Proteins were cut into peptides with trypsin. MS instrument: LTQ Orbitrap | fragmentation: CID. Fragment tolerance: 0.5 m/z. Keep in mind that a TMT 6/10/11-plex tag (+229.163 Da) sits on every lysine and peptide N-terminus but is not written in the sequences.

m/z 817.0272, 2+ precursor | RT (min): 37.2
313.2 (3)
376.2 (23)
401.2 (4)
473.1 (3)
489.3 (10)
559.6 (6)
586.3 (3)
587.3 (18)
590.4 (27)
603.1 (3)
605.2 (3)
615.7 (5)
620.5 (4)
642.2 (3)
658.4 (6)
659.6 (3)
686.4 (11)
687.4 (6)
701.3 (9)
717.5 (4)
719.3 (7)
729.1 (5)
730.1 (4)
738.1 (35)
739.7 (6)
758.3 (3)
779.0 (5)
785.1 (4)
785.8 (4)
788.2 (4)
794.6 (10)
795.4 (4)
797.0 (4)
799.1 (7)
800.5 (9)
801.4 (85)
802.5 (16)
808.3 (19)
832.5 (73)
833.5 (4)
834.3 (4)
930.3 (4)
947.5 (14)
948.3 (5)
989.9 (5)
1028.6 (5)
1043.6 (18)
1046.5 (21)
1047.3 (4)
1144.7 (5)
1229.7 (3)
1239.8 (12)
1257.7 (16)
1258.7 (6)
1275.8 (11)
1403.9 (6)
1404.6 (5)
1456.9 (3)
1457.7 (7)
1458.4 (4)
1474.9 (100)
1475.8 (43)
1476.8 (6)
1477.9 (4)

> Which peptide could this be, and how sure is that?
KVDLETLK [0.99]

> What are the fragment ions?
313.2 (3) [n/a]
376.2 (23) [y1+]
401.2 (4) [n/a]
473.1 (3) [n/a]
489.3 (10) [y2+]
559.6 (6) [n/a]
586.3 (3) [n/a]
587.3 (18) [b1+]
590.4 (27) [y3+]
603.1 (3) [n/a]
605.2 (3) [n/a]
615.7 (5) [n/a]
620.5 (4) [n/a]
642.2 (3) [n/a]
658.4 (6) [a2+]
659.6 (3) [n/a]
686.4 (11) [b2+]
687.4 (6) [b2+ M+1]
701.3 (9) [y4-H2O+]
717.5 (4) [n/a]
719.3 (7) [y4+]
729.1 (5) [n/a]
730.1 (4) [n/a]
738.1 (35) [n/a]
739.7 (6) [n/a]
758.3 (3) [n/a]
779.0 (5) [n/a]
785.1 (4) [n/a]
785.8 (4) [n/a]
788.2 (4) [n/a]
794.6 (10) [n/a]
795.4 (4) [n/a]
797.0 (4) [n/a]
799.1 (7) [n/a]
800.5 (9) [n/a]
801.4 (85) [b3+]
802.5 (16) [b3+ M+1]
808.3 (19) [p-H2O++]
832.5 (73) [y5+]
833.5 (4) [y5+ M+1]
834.3 (4) [n/a]
930.3 (4) [n/a]
947.5 (14) [y6+]
948.3 (5) [y6+ M+1]
989.9 (5) [n/a]
1028.6 (5) [y7-H2O+]
1043.6 (18) [b5+]
1046.5 (21) [y7+]
1047.3 (4) [n/a]
1144.7 (5) [b6+]
1229.7 (3) [a7+]
1239.8 (12) [b7-H2O+]
1257.7 (16) [b7+]
1258.7 (6) [b7+ M+1]
1275.8 (11) [n/a]
1403.9 (6) [n/a]
1404.6 (5) [n/a]
1456.9 (3) [n/a]
1457.7 (7) [n/a]
1458.4 (4) [n/a]
1474.9 (100) [n/a]
1475.8 (43) [n/a]
1476.8 (6) [n/a]
1477.9 (4) [n/a]

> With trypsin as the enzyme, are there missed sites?
1, after K1.